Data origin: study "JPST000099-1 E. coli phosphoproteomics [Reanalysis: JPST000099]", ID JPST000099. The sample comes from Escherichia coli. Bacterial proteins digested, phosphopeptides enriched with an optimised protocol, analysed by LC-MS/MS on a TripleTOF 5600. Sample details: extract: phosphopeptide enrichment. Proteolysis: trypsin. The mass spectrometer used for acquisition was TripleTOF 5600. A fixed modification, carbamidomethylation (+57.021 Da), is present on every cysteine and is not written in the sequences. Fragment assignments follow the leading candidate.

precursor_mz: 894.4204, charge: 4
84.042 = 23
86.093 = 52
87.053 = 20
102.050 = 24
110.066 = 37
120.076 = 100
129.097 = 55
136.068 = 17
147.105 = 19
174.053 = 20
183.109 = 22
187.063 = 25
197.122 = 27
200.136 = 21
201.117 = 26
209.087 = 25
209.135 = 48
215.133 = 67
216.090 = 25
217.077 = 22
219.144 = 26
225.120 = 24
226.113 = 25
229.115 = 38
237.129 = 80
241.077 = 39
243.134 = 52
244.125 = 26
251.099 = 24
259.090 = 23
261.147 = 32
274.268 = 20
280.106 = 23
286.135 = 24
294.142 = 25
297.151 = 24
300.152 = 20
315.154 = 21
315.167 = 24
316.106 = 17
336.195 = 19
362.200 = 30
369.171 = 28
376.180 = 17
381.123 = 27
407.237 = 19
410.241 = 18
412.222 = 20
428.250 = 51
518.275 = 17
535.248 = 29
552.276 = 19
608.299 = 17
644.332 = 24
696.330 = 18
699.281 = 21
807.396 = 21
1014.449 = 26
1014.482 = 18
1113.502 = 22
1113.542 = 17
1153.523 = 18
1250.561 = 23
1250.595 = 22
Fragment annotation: y3 362.200, y4 552.276, y9 1113.502, y10 1250.561, b3 315.167, b4 428.250, b6 644.332, b7 807.396, y2-NH3 244.125, y4-NH3 535.248, b3-H2O 297.151, b4-H2O 410.241, b10-H2O 1153.523
ID: VTNLTDYGCFVEIEEGVEGLVHVSEMDW[Trp->Kynurenin]TNK, probability 30%
Measured neutral mass: 3573.652 Da